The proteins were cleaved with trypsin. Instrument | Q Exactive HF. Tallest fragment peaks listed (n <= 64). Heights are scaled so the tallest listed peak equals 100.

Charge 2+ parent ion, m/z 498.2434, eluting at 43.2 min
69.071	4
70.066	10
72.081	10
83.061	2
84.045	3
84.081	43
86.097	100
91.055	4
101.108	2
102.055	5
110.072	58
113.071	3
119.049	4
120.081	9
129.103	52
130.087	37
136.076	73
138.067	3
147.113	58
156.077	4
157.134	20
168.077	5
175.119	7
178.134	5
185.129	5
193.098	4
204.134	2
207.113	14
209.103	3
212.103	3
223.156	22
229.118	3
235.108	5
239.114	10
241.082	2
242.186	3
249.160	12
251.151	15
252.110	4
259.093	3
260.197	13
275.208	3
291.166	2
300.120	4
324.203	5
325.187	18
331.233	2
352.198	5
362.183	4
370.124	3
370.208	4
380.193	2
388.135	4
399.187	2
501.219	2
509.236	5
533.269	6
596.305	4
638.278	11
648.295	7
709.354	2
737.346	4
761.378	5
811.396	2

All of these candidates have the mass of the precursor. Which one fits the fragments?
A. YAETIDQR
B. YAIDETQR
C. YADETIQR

Choose B, YAIDETQR. The counts of b and y ions that match are 3 for A, 5 for B and 3 for C.

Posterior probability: 95%
Assigned peaks: 86.097 imm L/I, 136.076 imm Y, 207.113 a2, 175.119 y1, 648.295 y5, 533.269 y4, 235.108 b2, 761.378 y6, 102.055 imm E, 84.045 imm E-H2O
Further peaks fit a co-eluting peptide: HIEEEVIK [z=2] - 147.113 y1, 251.151 b2, 260.197 y2, 380.193 b3, 509.236 b4, 638.278 b5, 737.346 b6